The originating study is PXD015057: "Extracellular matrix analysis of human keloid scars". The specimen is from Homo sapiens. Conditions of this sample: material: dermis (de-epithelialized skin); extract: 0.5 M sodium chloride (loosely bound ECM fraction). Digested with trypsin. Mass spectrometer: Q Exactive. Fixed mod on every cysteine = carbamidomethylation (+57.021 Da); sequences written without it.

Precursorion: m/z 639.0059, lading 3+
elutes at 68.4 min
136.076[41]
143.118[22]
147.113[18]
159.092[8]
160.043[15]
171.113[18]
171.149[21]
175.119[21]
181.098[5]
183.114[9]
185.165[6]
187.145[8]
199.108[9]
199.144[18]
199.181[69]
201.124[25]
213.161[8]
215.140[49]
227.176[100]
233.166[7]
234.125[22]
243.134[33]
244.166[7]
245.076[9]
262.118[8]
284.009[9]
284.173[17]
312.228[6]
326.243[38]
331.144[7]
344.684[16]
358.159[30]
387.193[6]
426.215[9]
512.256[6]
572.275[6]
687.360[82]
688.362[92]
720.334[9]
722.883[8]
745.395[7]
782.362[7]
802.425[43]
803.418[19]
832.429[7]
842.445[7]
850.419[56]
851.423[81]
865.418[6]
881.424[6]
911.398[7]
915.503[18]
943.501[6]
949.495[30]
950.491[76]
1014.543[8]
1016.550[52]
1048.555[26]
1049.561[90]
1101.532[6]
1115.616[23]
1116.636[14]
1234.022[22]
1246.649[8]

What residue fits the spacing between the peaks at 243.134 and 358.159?
The gap comes to 115.025. The residue that fits is aspartate (D), residue mass 115.027.

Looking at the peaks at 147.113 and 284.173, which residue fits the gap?
With a residue mass of 137.059, histidine (H) matches the gap of 137.060.

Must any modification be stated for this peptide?
No modifications to list.

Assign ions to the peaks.
y1 at 147.113 | a2 at 215.140 | b2 at 243.134 | y2 at 284.173 | b3 at 358.159 | y13^2+ at 722.883 | y6 at 745.395 | b7-18 at 782.362 | y7 at 802.425 | y8 at 915.503 | y9 at 1016.550 | y10 at 1115.616 | y11 at 1246.649

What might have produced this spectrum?
IEDLPTMVTLGNSFLHK (very strong)
Another precursor seems to contribute: LLVVYPWTQR, 2+, precursor 637.87. Ions: y1 at 175.119 | b2 at 227.176 | b3 at 326.243 | y5 at 687.360 | y6 at 850.419 | y8 at 1048.555